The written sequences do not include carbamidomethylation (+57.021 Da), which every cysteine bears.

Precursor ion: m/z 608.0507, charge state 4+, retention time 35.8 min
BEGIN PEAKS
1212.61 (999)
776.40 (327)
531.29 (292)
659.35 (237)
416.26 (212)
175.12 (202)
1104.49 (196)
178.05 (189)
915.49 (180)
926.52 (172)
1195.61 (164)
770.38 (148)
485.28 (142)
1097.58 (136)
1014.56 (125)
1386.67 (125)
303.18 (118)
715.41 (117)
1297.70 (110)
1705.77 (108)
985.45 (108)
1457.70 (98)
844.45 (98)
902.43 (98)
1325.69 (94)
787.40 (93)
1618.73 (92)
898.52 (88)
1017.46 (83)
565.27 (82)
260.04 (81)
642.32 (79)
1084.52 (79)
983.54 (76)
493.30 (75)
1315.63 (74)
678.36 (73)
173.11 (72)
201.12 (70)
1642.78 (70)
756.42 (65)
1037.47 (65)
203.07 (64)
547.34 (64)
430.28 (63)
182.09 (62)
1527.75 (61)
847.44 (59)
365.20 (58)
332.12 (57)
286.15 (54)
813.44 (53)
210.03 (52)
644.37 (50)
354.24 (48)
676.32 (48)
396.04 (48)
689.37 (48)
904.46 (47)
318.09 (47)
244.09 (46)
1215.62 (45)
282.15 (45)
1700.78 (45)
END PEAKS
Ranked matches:
#1 KVDRWAGLGNDISDDQQDIQR [99%]
Modified residues: none | Molecular formula: C101H161N33O37 | Mass error: +0.2 ppm | Explained intensity: 54% | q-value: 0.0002 | Neutral mass: 2428.174 Da
Peak identities:
BEGIN PEAKS
1212.61 (999) = b11
776.40 (327) = none
531.29 (292) = y4
659.35 (237) = y5
416.26 (212) = y3
175.12 (202) = y1
1104.49 (196) = y9
178.05 (189) = none
915.49 (180) = none
926.52 (172) = b8
1195.61 (164) = none
770.38 (148) = y6-NH3
485.28 (142) = none
1097.58 (136) = b10
1014.56 (125) = none
1386.67 (125) = none
303.18 (118) = y2
715.41 (117) = none
1297.70 (110) = a12
1705.77 (108) = none
985.45 (108) = none
1457.70 (98) = none
844.45 (98) = none
902.43 (98) = y7
1325.69 (94) = b12
787.40 (93) = y6
1618.73 (92) = none
898.52 (88) = a8
1017.46 (83) = y8
565.27 (82) = none
260.04 (81) = none
642.32 (79) = y5-NH3
1084.52 (79) = none
983.54 (76) = b9
493.30 (75) = none
1315.63 (74) = none
678.36 (73) = none
173.11 (72) = none
201.12 (70) = int. IS
1642.78 (70) = b15
756.42 (65) = b6
1037.47 (65) = none
203.07 (64) = int. SD
547.34 (64) = none
430.28 (63) = none
182.09 (62) = none
1527.75 (61) = b14
847.44 (59) = none
365.20 (58) = none
332.12 (57) = none
286.15 (54) = y2-NH3
813.44 (53) = b7
210.03 (52) = none
644.37 (50) = none
354.24 (48) = none
676.32 (48) = none
396.04 (48) = none
689.37 (48) = none
904.46 (47) = none
318.09 (47) = int. SDD
244.09 (46) = int. DQ
1215.62 (45) = none
282.15 (45) = none
1700.78 (45) = none
END PEAKS
Looks chimeric with: QAVAEAVDAAIR (2+, m/z 607.33): y4 430.28, y6 644.37, y7 715.41, y8 844.45, y9 915.49, y10 1014.56

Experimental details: Sample conditions: organism: Physcomitrella patens. The protease here was trypsin. Spectra were acquired on Q Exactive.